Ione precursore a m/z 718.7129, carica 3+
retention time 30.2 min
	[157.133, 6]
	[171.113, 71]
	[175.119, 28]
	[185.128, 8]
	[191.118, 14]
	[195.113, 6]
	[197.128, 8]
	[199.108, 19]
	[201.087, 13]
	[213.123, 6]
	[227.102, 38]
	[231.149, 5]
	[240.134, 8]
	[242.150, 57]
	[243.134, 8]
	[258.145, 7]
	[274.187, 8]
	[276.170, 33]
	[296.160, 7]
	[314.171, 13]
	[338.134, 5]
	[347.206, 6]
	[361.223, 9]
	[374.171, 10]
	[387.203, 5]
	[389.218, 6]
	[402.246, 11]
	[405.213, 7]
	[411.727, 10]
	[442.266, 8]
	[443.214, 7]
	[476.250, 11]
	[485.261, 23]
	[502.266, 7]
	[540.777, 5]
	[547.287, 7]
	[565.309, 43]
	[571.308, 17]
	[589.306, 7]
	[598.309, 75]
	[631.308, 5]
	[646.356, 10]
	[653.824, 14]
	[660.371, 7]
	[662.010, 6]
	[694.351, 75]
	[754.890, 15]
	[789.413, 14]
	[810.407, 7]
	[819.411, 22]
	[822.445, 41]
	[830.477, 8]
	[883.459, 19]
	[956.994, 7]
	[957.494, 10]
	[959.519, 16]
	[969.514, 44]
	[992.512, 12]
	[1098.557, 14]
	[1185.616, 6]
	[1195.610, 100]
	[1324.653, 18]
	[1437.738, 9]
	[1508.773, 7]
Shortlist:
1. AVAFKEALEPEFKEYQVR: 99%
Elemental formula: C100H152N24O29; Explained intensity: 92%; Cleavages seen: 16 of 17
Ions assigned:
- 1195.610: y9+
- 598.309: y9++
- 694.351: y5+
- 171.113: b2+
- 242.150: b3+
- 969.514: y7+
- 565.309: y4+
- 822.445: y6+
- 227.102: int(EP)
- 276.170: int(FK)
- 175.119: y1+
- 485.261: y7++
- 819.411: y13++
- 883.459: y14++
- 199.108: int(EP-CO)
- 1324.653: y10+
- 959.519: b9+
- 754.890: y12++
- 1098.557: y8+
- 653.824: y10-H2O++
- 314.171: int(EAL)
- 201.087: int(EA)
- 992.512: y16++
- 476.250: y7-H2O++
- 402.246: y3+
- 374.171: int(PEF)
- 411.727: y6++
- 957.494: y15++ isotope
- 646.356: b6+
- 361.223: a4+
- 1437.738: y11+
- 240.134: int(KE-H2O)
- 185.128: int(AL)
- 830.477: b8+
- 274.187: y2+
- 243.134: int(LE)
- 442.266: int(KEAL)
- 405.213: int(FKE)
- 502.266: int(PEFK)
- 1508.773: y12+
- 589.306: y9-H2O++
- 956.994: y15++
- 810.407: y13-H2O++
- 296.160: int(EAL-H2O)
- 258.145: int(KE)
- 443.214: int(EALE)
- 157.133: int(AL-CO)
- 662.010: y16+++
- 347.206: int(AFK)
- 389.218: b4+
- 1185.616: b11+
- 387.203: int(FKE-H2O)
- 540.777: y8-H2O++
- 631.308: int(PEFKE)

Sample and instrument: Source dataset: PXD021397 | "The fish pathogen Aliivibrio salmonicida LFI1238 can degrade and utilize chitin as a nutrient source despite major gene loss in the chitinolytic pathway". Sample organism: Aliivibrio salmonicida LFI1238. The sample: strain: LFI1238; medium: minimal medium with 1% beta-chitin as sole carbon source; time: mid-exponential phase. Digestion of the proteins employed trypsin. The instrument in this experiment was Q Exactive; ions were fragmented by HCD.